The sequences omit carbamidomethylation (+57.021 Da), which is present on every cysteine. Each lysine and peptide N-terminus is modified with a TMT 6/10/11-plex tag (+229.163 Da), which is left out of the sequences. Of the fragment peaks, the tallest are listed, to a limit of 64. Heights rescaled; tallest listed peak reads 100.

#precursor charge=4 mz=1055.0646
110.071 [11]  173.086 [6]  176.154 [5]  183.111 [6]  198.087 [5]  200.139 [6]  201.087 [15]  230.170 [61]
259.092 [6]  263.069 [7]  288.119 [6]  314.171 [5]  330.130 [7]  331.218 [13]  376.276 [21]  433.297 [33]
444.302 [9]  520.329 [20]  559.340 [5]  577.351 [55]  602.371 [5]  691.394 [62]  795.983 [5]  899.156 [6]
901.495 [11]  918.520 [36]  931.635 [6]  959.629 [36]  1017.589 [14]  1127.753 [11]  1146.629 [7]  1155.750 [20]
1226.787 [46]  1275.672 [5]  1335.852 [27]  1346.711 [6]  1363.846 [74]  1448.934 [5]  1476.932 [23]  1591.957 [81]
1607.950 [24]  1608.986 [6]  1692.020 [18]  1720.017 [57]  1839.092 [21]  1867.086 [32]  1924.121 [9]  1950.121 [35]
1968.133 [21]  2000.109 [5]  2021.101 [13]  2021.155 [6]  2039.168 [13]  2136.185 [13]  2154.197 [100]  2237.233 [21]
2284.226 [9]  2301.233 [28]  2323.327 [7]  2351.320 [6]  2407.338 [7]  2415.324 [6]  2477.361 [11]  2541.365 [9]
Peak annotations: y1 +K 376.276, y2 +G 433.297, y3 +S 520.329, y4 +G 577.351, y5 +N 691.394, y7 +NL 918.520, y8 +V 1017.589, y9 +E 1146.629, y10 +E 1275.672, y11 +A 1346.711, b1 +T 331.218, b2 +I 444.302, b4 +GT 602.371, b5 +K 959.629, b7 +PV 1155.750, b8 +A 1226.787, b9 +H 1363.846, b10 +I 1476.932, b11 +D 1591.957, b12 +Q 1720.017, b13 +F 1867.086, b14 +T 1968.133, b15 +A 2039.168, b16 +D 2154.197, b17 +M[Oxidation] 2301.233, y4-H2O 559.340, y7-NH3 901.495, b14-H2O 1950.121, b15-H2O 2021.155, b16-H2O 2136.185, b17-CH4SO 2237.233, b19-CH4SO 2407.338, a5 931.635, a7 1127.753, a9 1335.852, a10 1448.934, a12 1692.020, a13 1839.092, int. AE 201.087, int. EE 259.092, int. DM[Oxidation] 263.069, int. TAD 288.119, int. AEL 314.171, int. AEE 330.130, imm(H) 110.071, intact tag 230.170
Shortlist:
  TIGTKPVAHIDQFTADM[Oxidation]LGSAELAEEVNLNGSGK: secure
Calculated monoisotopic mass: 4216.2294 Da
Mass error: -0.0 ppm
Matched intensity: 89%
From protein: T-complex protein 1 subunit delta (CCT4, P50991)
Position in protein: 339-372
Organism: Homo sapiens
Order not shown by the fragments: G3-T4, P6-V7, L18-L23, N28-L29

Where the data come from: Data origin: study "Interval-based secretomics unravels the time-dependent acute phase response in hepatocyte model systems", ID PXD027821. The sample was sourced from Homo sapiens. Conditions of this sample: material: secretome (cell culture supernatant). The digest was prepared with trypsin. Which instrument? Q Exactive.